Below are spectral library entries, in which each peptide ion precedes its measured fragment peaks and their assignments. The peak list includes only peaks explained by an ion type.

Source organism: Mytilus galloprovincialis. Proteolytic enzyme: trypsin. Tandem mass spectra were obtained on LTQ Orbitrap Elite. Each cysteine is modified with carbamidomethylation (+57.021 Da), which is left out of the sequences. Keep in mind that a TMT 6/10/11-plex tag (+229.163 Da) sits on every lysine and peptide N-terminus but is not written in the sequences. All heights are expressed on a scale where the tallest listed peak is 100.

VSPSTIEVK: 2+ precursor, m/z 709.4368
- mz=230.170; intensity=100.0; id=cleaved tag
- mz=301.243; intensity=28.2; id=a1
- mz=329.238; intensity=27.2; id=b1
- mz=376.276; intensity=30.0; id=y1
- mz=388.276; intensity=6.3; id=a2
- mz=416.270; intensity=26.1; id=b2
- mz=475.344; intensity=18.6; id=y2
- mz=600.356; intensity=5.3; id=b4
- mz=604.387; intensity=18.8; id=y3
- mz=673.406; intensity=5.7; id=a5
- mz=701.403; intensity=14.4; id=b5
- mz=717.473; intensity=8.5; id=y4
- mz=786.493; intensity=4.6; id=a6
- mz=814.490; intensity=8.2; id=b6
- mz=818.521; intensity=8.6; id=y5
- mz=905.548; intensity=5.2; id=y6
- mz=943.528; intensity=22.7; id=b7
- mz=1002.600; intensity=27.2; id=y7
- mz=1042.598; intensity=9.8; id=b8
- mz=1089.634; intensity=31.1; id=y8
- mz=1417.870; intensity=14.3; id=prec
Probability: 0.99

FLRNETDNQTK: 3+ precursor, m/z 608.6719
- mz=230.170; intensity=100.0; id=cleaved tag
- mz=376.276; intensity=55.9; id=y1
- mz=377.238; intensity=22.5; id=b1
- mz=477.322; intensity=60.4; id=y2
- mz=490.322; intensity=22.9; id=b2
- mz=588.355; intensity=24.4; id=y3-NH3
- mz=605.380; intensity=20.8; id=y3
- mz=629.397; intensity=28.1; id=b3-NH3
- mz=719.425; intensity=48.2; id=y4
- mz=743.441; intensity=35.5; id=b4-NH3
- mz=834.450; intensity=23.1; id=y5
- mz=872.481; intensity=23.3; id=b5-NH3
- mz=935.494; intensity=18.7; id=y6
- mz=1105.586; intensity=40.8; id=b7
Probability: 0.99

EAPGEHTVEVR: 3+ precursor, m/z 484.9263
- mz=102.055; intensity=11.6; id=imm(E)
- mz=110.071; intensity=100.0; id=imm(H)
- mz=158.092; intensity=10.1; id=y1-NH3
- mz=173.129; intensity=6.2; id=int(TV-CO)
- mz=175.119; intensity=26.7; id=y1
- mz=201.124; intensity=10.6; id=int(TV)
- mz=229.118; intensity=4.3; id=int(VE)
- mz=230.171; intensity=13.5; id=cleaved tag
- mz=257.161; intensity=6.3; id=y2-NH3
- mz=274.188; intensity=31.0; id=y2
- mz=330.165; intensity=4.1; id=int(TVE)
- mz=331.218; intensity=6.3; id=a1
- mz=359.214; intensity=23.0; id=b1
- mz=402.256; intensity=8.9; id=a2
- mz=403.230; intensity=6.3; id=y3
- mz=430.250; intensity=38.0; id=b2
- mz=502.298; intensity=19.1; id=y4
- mz=527.301; intensity=5.5; id=b3
- mz=556.328; intensity=7.5; id=a4
- mz=584.325; intensity=31.8; id=b4
- mz=603.347; intensity=51.5; id=y5
- mz=685.373; intensity=36.8; id=a5
- mz=713.368; intensity=62.7; id=b5
- mz=740.406; intensity=13.5; id=y6
- mz=926.471; intensity=6.1; id=y8
- mz=1023.524; intensity=4.1; id=y9
Probability: 0.99